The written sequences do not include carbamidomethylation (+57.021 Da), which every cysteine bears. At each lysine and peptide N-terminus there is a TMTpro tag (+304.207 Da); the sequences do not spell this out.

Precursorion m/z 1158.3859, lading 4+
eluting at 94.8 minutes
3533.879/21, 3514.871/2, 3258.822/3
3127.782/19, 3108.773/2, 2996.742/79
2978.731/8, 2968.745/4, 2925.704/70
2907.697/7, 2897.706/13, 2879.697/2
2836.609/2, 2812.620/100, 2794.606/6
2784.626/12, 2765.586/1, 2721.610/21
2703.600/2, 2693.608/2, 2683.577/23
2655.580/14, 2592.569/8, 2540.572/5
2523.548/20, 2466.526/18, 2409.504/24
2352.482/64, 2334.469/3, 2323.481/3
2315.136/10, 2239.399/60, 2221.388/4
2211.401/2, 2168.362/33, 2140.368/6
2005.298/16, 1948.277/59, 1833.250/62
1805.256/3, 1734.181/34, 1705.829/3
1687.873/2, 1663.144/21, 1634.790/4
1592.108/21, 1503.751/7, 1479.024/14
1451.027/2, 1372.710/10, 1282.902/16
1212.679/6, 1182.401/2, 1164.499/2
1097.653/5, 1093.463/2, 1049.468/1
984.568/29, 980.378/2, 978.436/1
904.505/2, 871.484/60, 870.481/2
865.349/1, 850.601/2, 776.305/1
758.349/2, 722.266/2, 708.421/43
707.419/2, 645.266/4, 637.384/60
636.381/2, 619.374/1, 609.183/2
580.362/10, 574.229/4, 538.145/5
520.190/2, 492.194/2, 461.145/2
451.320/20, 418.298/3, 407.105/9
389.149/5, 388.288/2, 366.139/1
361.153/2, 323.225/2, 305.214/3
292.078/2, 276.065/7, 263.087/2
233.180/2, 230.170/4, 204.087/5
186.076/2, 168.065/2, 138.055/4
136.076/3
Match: IKKPVIAAVN(deam)GYALGGGCELAMMCDIIYAGEK
Est. probability: 98%
Theoretical neutral mass: 4629.5189 Da; Precursor mass error: -1.0 ppm; Protein: Enoyl-CoA hydratase, mitochondrial (Echs1, P14604); Location: 126-157; Taxon: Rattus norvegicus; Measured neutral mass: 4629.514 Da; Stretches of unproven order: P4-V5
Ion assignments:
mz,ion
136.08,imm Y
263.09,int(MM)
276.07,int(CD)
292.08,int(MC)
305.21,tag ion
389.15,int(CDI)
407.11,int(MCD)
418.30,b1
451.32,y1
520.19,int(MCDI)
538.15,int(MMCD)
580.36,y2
619.37,y3-H2O
637.38,y3
708.42,y4
850.60,b2
871.48,y5
984.57,y6
1097.65,y7
1212.68,y8
1282.90,b3
1372.71,y9
1451.03,a5
1479.02,b5
1503.75,y10
1592.11,b6
1634.79,y11
1663.14,b7
1705.83,y12
1734.18,b8
1805.26,a9
1833.25,b9
1948.28,b10
2005.30,b11
2140.37,a12
2168.36,b12
2211.40,a13
2221.39,b13-H2O
2239.40,b13
2334.47,b14-H2O
2352.48,b14
2409.50,b15
2466.53,b16
2523.55,b17
2655.58,a18
2683.58,b18
2784.63,a19
2794.61,b19-H2O
2812.62,b19
2897.71,a20
2907.70,b20-H2O
2925.70,b20
2968.75,a21
2978.73,b21-H2O
2996.74,b21
3127.78,b22
3258.82,b23
3533.88,b25

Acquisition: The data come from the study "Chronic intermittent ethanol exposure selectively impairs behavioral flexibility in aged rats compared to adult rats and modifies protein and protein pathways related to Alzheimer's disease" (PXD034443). Organism of origin: Rattus norvegicus. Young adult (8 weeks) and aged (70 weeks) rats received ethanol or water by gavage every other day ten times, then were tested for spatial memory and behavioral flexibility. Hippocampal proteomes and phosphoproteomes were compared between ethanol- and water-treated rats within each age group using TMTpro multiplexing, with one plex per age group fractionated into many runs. The digesting enzyme was trypsin. Spectra were acquired on Q Exactive HF.